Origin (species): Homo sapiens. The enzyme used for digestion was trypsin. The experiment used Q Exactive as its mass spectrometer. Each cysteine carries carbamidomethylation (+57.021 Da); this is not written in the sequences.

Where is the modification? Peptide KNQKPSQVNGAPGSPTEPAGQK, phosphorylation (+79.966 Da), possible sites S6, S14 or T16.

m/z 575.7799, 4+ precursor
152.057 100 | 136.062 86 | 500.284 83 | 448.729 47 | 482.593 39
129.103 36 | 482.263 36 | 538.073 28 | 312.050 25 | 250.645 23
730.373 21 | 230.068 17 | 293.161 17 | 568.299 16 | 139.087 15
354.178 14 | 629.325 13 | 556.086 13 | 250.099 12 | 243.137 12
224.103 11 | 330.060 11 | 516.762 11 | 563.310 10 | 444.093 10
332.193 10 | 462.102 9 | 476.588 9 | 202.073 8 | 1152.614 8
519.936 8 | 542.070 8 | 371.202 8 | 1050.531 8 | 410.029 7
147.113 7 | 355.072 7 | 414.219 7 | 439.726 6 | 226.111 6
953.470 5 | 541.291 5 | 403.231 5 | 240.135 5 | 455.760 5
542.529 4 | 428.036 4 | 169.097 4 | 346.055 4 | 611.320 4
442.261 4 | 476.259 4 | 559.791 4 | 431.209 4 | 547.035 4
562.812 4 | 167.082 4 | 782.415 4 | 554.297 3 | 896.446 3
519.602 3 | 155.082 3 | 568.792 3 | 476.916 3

Fits S14, not T16: y8^2+ at 414.219 and y7 at 730.373. A fit to b8^2+ at 455.760, b10^2+ at 541.291 and b11 at 1152.614 is obtained with S14 and not with S6. Site: S14. Peptide: KNQKPSQVNGAPGS(+79.97)PTEPAGQK.

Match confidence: 99%
Fragment annotation: y1 = 147.113 | y3 = 332.193 | y4 = 403.231 | y5 = 500.284 | y5^2+ = 250.645 | y6 = 629.325 | y7 = 730.373 | y8^2+ = 414.219 | b3 = 371.202 | b8^2+ = 455.760 | b10^2+ = 541.291 | b11 = 1152.614 | y1-H2O = 129.103 | y6-H2O = 611.320 | y9-H3PO4 = 896.446 | y9-H3PO4^2+ = 448.729 | y10-H3PO4 = 953.470 | y11-H3PO4 = 1050.531 | b3-NH3 = 354.178 | b11-NH3^2+ = 568.299